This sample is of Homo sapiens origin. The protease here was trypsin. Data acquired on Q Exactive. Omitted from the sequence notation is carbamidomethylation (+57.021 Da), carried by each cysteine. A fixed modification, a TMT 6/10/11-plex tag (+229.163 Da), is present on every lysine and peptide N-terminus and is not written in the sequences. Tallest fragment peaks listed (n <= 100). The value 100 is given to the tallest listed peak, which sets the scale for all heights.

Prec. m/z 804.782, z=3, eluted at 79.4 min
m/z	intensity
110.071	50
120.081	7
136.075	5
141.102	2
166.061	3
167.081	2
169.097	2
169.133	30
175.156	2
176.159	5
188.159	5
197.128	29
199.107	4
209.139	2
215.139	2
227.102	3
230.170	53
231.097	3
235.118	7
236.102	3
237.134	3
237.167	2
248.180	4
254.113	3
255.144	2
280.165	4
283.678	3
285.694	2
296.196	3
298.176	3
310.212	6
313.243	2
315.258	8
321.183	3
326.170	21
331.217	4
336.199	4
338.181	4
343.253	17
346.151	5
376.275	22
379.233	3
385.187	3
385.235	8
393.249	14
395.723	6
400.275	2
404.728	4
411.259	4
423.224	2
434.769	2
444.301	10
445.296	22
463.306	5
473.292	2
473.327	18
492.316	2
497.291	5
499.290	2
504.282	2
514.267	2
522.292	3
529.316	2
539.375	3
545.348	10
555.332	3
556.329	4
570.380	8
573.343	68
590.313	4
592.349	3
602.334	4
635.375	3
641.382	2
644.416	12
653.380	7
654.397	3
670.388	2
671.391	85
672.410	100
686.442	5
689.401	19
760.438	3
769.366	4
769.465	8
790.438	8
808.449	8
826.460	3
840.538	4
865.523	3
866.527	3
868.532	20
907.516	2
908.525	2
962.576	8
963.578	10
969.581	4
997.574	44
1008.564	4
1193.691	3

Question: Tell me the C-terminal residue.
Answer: K, that is, lysine.

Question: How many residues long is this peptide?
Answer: A total of 17 residues.

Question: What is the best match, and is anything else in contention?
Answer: {"LTEVPVEPVLTVHPES(ph)K": 0.95}

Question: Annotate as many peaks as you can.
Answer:
110.071	imm(H)
169.133	internal VP-CO
197.128	internal VP
199.107	internal EP-CO
209.139	internal VH-CO
215.139	internal LT
227.102	internal EP
230.170	intact tag
231.097	internal TE
235.118	internal HP
237.134	internal VH
296.196	internal VPV
310.212	internal PVL
315.258	a1
326.170	internal EVP
336.199	y4-H3PO4 2+
338.181	internal TVH
343.253	b1
376.275	y1
385.187	y4 2+
404.728	y5-H3PO4 2+
411.259	internal PVLT
423.224	internal PVEP
444.301	b2
445.296	y2-H3PO4
522.292	internal PVEPV
545.348	a3
555.332	b3-H2O
573.343	b3
635.375	internal PVEPVL
644.416	a4
654.397	b4-H2O
671.391	y4-H3PO4
672.410	b4
769.366	y4
769.465	b5
808.449	y5-H3PO4
840.538	a6
868.532	b6
907.516	y6-H3PO4
908.525	y6-H3PO4 isotope
969.581	a7
997.574	b7
1008.564	y7-H3PO4
1193.691	b9

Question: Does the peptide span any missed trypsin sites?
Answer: No site was missed.